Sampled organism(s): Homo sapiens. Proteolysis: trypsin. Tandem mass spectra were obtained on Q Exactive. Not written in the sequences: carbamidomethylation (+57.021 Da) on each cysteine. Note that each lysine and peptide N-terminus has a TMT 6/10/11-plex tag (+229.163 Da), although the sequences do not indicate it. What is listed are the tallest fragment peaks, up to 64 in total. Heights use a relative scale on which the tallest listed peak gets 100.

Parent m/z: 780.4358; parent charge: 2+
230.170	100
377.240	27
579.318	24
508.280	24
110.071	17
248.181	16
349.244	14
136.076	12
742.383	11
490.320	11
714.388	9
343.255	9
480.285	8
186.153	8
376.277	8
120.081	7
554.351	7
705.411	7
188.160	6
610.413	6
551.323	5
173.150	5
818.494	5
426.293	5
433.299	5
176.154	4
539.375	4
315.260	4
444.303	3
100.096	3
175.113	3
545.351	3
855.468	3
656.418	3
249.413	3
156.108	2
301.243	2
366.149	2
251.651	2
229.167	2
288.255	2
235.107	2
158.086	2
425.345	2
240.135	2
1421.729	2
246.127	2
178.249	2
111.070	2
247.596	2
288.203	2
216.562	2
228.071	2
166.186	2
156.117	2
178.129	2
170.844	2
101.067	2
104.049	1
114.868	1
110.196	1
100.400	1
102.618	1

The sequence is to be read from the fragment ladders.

With a charge of 2+, the precursor at m/z 780.4358 amounts to 1558.857 Da as a neutral molecule.

y series, read from the C-terminus, starting from water plus a proton (19.018):
y1 376.277: +357.259 = K(+229.16)
y2 433.299: +57.022 = G
y3 490.320: +57.021 = G
y5 705.411: +215.091 = a mass that would fit N + T, or Q + S
y6 818.494: +113.083 = L/I
End of the y ladder to MH+: 741.37 = a gap that this step does not resolve

For the b series, read from the N-terminus and start from a proton (1.007):
b1 377.240: +376.233 = F with the terminal +229.16
b2 508.280: +131.040 = M
b3 579.318: +71.038 = A
b4 742.383: +163.065 = Y
b5 855.468: +113.085 = L/I

That gives FMAYL[215.091]GGK; these steps do not settle the rest. L is written for L/I.

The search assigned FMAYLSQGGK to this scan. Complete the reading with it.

215.091: SQ, 215.091 by calculation
Its calculated mass is 1558.858 Da, and the precursor gives 1558.857.

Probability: 99%
Assignments:
376.277 y1
433.299 y2
490.320 y3
705.411 y5
818.494 y6
377.240 b1
508.280 b2
579.318 b3
742.383 b4
855.468 b5
349.244 a1
480.285 a2
551.323 a3
714.388 a4
366.149 internal-MAY
120.081 immonium F
136.076 immonium Y
230.170 intact tag